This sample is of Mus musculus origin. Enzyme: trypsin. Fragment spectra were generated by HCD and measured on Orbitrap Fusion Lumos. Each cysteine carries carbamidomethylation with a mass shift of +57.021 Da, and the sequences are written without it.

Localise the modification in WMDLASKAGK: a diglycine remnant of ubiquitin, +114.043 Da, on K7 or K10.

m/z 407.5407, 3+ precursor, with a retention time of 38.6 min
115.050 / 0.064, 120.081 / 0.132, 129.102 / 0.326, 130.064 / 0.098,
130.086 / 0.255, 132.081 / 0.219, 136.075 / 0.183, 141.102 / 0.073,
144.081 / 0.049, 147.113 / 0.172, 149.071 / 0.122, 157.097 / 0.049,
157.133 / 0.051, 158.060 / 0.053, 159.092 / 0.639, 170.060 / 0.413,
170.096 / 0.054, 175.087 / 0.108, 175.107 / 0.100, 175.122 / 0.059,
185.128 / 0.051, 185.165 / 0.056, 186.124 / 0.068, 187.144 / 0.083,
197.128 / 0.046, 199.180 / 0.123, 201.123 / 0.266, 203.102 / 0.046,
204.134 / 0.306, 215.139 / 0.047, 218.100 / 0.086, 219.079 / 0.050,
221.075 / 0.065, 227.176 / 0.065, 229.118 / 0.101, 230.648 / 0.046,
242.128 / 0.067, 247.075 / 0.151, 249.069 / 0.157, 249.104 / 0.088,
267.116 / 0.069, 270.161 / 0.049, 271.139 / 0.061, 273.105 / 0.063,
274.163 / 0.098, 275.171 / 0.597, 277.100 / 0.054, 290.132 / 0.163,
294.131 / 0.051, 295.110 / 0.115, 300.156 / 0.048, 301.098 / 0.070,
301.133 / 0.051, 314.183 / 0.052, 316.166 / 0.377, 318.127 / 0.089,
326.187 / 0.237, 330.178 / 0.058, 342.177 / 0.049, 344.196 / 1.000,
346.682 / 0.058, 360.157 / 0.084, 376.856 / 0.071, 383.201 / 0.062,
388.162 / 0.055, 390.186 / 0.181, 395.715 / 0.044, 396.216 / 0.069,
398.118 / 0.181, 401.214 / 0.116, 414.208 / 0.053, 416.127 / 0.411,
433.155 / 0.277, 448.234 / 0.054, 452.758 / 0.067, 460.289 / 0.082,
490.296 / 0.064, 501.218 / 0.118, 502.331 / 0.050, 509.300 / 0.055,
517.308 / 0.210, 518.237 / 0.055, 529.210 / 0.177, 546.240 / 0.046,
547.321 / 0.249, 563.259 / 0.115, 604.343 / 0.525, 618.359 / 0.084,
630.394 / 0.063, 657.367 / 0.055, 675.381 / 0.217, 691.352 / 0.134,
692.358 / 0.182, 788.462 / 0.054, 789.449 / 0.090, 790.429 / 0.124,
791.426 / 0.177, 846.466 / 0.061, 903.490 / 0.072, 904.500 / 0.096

K7 is the site: WMDLASK(gg)AGK. Looking at y1 at 147.113, y2 at 204.134 and y3 at 275.171, the match is with K7, not with K10.

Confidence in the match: almost certain
What each peak is:
- 129.102: y1-H2O
- 130.086: y1-NH3
- 147.113: y1
- 159.092: imm W
- 186.124: y2-H2O
- 204.134: y2
- 275.171: y3
- 290.132: a2
- 300.156: DLA internal
- 318.127: b2
- 360.157: MDL internal
- 401.214: ASK(gg) internal
- 433.155: b3
- 517.308: y4
- 546.240: b4
- 604.343: y5
- 657.367: y6-H2O
- 675.381: y6
- 788.462: y7
- 903.490: y8
Another precursor seems to contribute: TTLIVKDCIR, charge 3, m/z 406.90; its peaks: b2 203.102, y3 448.234, y4 563.259, y5 691.352, y6 790.429